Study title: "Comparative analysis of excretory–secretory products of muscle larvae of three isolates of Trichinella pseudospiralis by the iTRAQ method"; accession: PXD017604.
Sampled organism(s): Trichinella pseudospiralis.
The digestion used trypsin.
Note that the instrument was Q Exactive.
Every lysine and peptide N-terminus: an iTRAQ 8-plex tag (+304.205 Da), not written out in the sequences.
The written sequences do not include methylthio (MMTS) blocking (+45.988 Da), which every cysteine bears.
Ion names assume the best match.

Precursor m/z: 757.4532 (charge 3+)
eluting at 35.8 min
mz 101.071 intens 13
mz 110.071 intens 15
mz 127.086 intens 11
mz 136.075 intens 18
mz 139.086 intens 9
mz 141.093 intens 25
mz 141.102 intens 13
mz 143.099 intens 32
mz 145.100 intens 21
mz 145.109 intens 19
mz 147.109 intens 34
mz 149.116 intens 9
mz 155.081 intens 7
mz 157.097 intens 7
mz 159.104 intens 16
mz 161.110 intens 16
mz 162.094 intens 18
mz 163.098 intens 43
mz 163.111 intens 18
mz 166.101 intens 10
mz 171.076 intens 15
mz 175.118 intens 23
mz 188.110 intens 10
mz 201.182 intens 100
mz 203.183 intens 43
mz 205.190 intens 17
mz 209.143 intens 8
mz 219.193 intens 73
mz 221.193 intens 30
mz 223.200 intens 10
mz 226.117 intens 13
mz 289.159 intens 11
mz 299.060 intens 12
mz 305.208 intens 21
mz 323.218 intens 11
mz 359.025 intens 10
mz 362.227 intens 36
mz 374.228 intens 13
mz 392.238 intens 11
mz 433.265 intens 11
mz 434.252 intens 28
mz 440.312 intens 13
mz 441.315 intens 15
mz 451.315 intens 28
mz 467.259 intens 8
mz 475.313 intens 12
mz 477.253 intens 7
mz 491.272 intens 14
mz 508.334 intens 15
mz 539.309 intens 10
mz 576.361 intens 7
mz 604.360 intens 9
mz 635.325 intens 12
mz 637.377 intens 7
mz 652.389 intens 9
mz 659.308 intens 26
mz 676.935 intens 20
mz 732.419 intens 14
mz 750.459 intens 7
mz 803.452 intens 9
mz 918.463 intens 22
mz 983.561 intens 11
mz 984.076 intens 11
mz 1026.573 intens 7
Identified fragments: {"451.315": "y1 +K", "508.334": "y2 +G", "637.377": "y3 +E", "750.459": "y4 +L", "676.935": "y7^2 +GLK", "434.252": "b1 +E", "491.272": "b2 +G", "604.360": "b3 +I", "732.419": "b4 +Q", "803.452": "b5 +A", "576.361": "a3", "101.071": "Q immonium", "305.208": "cleaved tag"}
Top candidate: EGIQAN[Deamidated]GLKLEGK [0.90]
Elemental formula: C79[13C]21H172N25[15N]3O30
Calculated mass: 2269.3410 Da
Explained intensity: 17%
Cleavages seen: 10 of 12
From protein: Profilin (pfn-3, A0A0V1HYS0)
Organism: Trichinella pseudospiralis